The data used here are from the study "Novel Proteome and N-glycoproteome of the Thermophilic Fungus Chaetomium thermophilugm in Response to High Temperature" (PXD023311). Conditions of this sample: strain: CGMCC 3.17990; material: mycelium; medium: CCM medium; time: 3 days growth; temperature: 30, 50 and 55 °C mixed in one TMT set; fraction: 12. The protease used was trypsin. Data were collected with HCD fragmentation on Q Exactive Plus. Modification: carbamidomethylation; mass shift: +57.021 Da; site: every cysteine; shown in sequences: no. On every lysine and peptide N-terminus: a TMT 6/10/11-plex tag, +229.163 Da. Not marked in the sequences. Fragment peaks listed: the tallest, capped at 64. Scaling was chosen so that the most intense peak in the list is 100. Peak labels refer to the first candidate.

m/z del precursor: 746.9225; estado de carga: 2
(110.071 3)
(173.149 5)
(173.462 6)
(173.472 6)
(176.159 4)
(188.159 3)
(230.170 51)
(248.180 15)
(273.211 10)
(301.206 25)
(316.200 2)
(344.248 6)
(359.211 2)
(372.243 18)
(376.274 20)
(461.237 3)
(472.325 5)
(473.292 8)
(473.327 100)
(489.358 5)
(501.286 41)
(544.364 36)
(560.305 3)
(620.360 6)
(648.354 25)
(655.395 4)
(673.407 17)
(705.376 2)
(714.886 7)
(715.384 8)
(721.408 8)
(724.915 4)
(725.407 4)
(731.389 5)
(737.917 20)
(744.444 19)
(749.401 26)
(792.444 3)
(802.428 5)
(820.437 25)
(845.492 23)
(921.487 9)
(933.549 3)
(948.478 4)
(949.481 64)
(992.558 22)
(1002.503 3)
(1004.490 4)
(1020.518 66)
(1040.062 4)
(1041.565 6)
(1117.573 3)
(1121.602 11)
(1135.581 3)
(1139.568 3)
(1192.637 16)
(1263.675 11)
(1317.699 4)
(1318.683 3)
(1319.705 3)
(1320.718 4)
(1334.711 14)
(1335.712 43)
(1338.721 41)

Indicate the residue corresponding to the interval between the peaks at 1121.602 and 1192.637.
A difference of 71.035 is observed; it matches alanine (A), residue mass 71.037.

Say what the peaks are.
y_1 +K 376.27, y_2 +P 473.33, y_3 +A 544.36, y_4 +E 673.41, y_5 +A 744.44, y_6 +T 845.49, y_7 +F 992.56, y_8 +E 1121.60, y_9 +A 1192.64, b_1 +A 301.21, b_2 +A 372.24, b_3 +E 501.29, b_4 +F 648.35, b_5 +T 749.40, b_6 +A 820.44, b_7 +E 949.48, b_8 +A 1020.52, b_9 +P 1117.57, y_4-H2O 655.40, b_5-H2O 731.39, b_6-H2O 802.43, b_8-H2O 1002.50, a_1 273.21, a_2 344.25, a_3 473.29, a_4 620.36, a_5 721.41, a_6 792.44, a_7 921.49, parent-H2O²⁺ 737.92, intact tag 230.17

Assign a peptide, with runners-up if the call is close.
1) AAEFTAEAPK (99%)

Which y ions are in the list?
y1, y2, y3, y4, y5, y6, y7, y8 and y9.

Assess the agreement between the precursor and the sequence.
The m/z calculates to 746.9242, so the error is -2.3 ppm.

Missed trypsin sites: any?
Zero missed sites.